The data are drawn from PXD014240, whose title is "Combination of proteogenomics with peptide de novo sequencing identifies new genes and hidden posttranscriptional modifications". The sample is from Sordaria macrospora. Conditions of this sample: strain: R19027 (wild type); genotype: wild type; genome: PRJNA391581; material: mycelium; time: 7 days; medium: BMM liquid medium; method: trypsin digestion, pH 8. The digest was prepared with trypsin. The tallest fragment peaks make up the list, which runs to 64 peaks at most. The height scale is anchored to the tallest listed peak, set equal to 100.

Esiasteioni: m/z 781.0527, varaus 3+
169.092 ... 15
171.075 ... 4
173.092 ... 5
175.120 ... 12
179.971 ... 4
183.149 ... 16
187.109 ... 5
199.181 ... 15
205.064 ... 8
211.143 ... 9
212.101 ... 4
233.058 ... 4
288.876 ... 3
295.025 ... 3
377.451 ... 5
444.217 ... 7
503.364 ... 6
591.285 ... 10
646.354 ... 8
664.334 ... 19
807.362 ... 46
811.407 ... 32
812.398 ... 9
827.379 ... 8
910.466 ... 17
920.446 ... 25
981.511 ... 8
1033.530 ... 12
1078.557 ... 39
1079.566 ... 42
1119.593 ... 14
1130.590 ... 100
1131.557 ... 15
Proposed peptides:
#1 EAPNPSC[Carbamidomethyl]ASLLAPLISEFGPDR (90%)
Chemical formula: C102H161N27O34S; Monoisotopic mass: 2340.1420 Da; Share of listed intensity explained: 47%; Source protein: CDP-diacylglycerol--glycerol-3-phosphate 3-phosphatidyltransferase (SMACR_03212, A0A8S9A731); Protein's organism: Sordaria macrospora; Measured neutral mass: 2340.136 Da; Order taken from the database: E1-A12, S16-E17, G19-D21
Peak labels: 173.09: a2; 175.12: y1; 183.15: PL-CO internal; 211.14: PL internal; 212.10: PN internal; 444.22: y4; 591.29: y5; 807.36: y7; 920.45: y8; 1033.53: y9; 1130.59: y10